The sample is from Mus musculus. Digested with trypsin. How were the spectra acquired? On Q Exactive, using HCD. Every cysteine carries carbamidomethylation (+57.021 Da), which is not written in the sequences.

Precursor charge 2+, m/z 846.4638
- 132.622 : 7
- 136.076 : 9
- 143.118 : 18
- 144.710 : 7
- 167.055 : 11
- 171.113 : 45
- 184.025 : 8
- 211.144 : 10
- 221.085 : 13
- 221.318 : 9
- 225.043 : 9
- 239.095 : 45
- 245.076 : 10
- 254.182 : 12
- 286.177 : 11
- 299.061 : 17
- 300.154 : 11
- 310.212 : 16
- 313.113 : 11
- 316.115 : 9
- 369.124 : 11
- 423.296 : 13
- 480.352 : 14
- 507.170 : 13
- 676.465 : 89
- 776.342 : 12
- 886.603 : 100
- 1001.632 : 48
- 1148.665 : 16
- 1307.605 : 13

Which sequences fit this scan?
VAEDEFDPIPVLITK[+6.0201] (0.99)

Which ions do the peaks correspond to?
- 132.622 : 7 unassigned
- 136.076 : 9 unassigned
- 143.118 : 18 a2
- 144.710 : 7 unassigned
- 167.055 : 11 unassigned
- 171.113 : 45 b2
- 184.025 : 8 unassigned
- 211.144 : 10 internal PI
- 221.085 : 13 unassigned
- 221.318 : 9 unassigned
- 225.043 : 9 unassigned
- 239.095 : 45 unassigned
- 245.076 : 10 internal ED
- 254.182 : 12 y2
- 286.177 : 11 unassigned
- 299.061 : 17 unassigned
- 300.154 : 11 b3
- 310.212 : 16 internal IPV
- 313.113 : 11 unassigned
- 316.115 : 9 internal AED
- 369.124 : 11 unassigned
- 423.296 : 13 internal IPVL
- 480.352 : 14 y4
- 507.170 : 13 internal DEFD
- 676.465 : 89 y6
- 776.342 : 12 unassigned
- 886.603 : 100 y8
- 1001.632 : 48 y9
- 1148.665 : 16 unassigned
- 1307.605 : 13 unassigned

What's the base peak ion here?
The ion y8 gives the peak at m/z 886.603; it corresponds to the last 8 residues (PIPVLITK), charge 1+.

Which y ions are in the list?
y2, y4, y6, y8 and y9.

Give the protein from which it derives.
AP2-associated protein kinase 1 (Aak1, Q3UHJ0), residues 911 to 925.